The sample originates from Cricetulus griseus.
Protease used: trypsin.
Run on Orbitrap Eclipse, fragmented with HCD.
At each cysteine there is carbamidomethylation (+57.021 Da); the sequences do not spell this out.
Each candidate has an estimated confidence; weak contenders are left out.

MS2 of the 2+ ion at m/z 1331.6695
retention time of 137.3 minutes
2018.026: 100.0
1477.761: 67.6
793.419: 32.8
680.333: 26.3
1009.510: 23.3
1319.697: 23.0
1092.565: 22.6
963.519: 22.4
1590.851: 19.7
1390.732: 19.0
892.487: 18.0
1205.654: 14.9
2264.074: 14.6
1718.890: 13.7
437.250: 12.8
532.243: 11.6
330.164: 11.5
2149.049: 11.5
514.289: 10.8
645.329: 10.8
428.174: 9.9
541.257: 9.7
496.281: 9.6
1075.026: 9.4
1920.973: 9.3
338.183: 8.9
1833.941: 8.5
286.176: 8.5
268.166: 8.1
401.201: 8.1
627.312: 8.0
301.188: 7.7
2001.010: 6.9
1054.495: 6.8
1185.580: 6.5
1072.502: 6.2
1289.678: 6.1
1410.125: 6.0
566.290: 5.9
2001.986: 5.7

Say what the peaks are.
b3-H2O 268.166, b3 286.176, TLD internal 330.164, y2 338.183, ATLD internal 401.201, PSDQ internal 428.174, y3 437.250, b5-H2O 496.281, b5 514.289, PSDQI internal 541.257, y4 566.290, b6-H2O 627.312, b6 645.329, y5 680.333, y6 793.419, y7 892.487, y8 963.519, y18^2 1009.510, b10-H2O 1054.495, b10 1072.502, y19^2 1075.026, y9 1092.565, b11 1185.580, y10 1205.654, y11 1319.697, y12 1390.732, y13 1477.761, y14 1590.851, y15 1718.890, y16 1833.941, y17 1920.973, y18-NH3 2001.010, y18 2018.026, y19 2149.049, y20 2264.074

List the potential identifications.
#1 IATLDMPSDQISANLEAVINEVYR, 99%

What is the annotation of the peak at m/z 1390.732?
m/z 1390.732 corresponds to y12, i.e. the last 12 residues (ANLEAVINEVYR), charge 1+.

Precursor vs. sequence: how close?
The theoretical m/z is 1331.6733, which gives an error of -2.8 ppm.

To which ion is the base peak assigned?
m/z 2018.026, ion y18, the last 18 residues (PSDQISANLEAVINEVYR), charge 1+.